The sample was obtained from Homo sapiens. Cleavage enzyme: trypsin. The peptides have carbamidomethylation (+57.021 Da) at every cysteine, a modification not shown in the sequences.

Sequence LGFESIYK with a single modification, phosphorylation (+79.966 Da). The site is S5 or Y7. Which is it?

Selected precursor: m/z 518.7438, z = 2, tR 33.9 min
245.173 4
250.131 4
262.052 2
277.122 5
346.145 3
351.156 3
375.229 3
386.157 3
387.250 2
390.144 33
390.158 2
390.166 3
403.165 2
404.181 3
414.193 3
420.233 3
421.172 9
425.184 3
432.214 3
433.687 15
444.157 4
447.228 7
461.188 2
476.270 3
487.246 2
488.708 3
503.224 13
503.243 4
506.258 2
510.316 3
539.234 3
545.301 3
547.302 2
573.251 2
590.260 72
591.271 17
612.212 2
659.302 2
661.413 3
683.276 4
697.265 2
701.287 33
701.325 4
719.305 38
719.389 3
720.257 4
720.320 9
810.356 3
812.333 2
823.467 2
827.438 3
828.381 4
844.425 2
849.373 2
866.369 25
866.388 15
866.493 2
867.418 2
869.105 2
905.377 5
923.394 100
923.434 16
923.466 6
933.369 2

The answer is Y7, corresponding to LGFESIY(ph)K. Y7, not S5, is consistent with y2 at 390.144 and y3 at 503.224.

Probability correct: 0.99
Annotated peaks: [(923.394, "y7"), (590.260, "y4"), (719.305, "y5"), (390.144, "y2"), (701.287, "y5-18"), (866.369, "y6"), (433.687, "y6^2+"), (503.224, "y3"), (421.172, "internal GFES"), (447.228, "b4"), (277.122, "internal FE"), (905.377, "y7-18"), (444.157, "internal SIY(ph)"), (351.156, "y5-18^2+"), (425.184, "y6-17^2+")]